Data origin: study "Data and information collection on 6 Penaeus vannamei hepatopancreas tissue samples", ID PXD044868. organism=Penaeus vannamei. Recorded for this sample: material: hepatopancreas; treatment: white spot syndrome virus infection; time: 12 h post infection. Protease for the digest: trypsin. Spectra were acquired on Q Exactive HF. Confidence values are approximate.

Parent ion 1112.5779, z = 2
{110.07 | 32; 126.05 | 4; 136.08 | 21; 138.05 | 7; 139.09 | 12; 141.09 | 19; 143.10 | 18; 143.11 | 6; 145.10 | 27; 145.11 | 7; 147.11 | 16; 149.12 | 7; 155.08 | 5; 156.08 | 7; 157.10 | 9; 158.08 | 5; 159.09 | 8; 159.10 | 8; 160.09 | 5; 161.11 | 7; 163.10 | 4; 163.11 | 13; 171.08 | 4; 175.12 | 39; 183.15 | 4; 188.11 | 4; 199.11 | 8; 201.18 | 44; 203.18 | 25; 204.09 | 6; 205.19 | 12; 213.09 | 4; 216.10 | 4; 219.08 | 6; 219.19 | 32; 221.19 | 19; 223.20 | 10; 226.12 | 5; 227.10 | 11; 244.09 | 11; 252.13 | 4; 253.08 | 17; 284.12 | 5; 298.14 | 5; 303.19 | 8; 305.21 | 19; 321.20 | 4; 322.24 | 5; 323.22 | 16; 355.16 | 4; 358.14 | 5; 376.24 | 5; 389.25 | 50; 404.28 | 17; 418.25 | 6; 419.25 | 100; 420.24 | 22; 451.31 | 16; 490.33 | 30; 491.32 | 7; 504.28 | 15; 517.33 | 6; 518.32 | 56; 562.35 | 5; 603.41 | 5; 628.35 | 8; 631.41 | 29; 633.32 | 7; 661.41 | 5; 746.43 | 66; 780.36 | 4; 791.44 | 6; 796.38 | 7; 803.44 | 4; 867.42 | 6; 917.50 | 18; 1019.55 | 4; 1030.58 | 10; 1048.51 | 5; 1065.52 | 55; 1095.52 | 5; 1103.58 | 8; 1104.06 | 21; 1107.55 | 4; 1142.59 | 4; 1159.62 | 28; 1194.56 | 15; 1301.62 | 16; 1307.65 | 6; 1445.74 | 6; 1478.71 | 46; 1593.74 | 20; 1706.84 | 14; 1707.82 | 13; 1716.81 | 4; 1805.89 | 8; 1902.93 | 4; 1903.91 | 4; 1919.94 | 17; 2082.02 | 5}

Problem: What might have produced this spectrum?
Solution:
* (+304.21)-NVLDGNLEPTAYEDTLR [0.99]

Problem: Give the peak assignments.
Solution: {"y1": 175.12, "y3": 389.25, "y4": 504.28, "y5": 633.32, "y6": 796.38, "y7": 867.42, "y9": 1065.52, "y10": 1194.56, "y11": 1307.65, "y13": 1478.71, "y14": 1593.74, "y16": 1805.89, "b1": 419.25, "b2": 518.32, "b3": 631.41, "b4": 746.43, "b6": 917.50, "b7": 1030.58, "b8": 1159.62, "b8-NH3": 1142.59, "a2": 490.33, "a3": 603.41, "p-NH3^2+": 1104.06, "int PT": 199.11, "int EP": 227.10, "immonium Y": 136.08}

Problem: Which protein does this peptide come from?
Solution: Putative Paired AMPhipathic helix protein Sin3A (C7M84_004289, A0A423TKU5), residues 201 to 217 (other genes whose proteins hold it: 1).

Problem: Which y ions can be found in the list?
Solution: y1, y3, y4, y5, y6, y7, y9, y10, y11, y13, y14 and y16.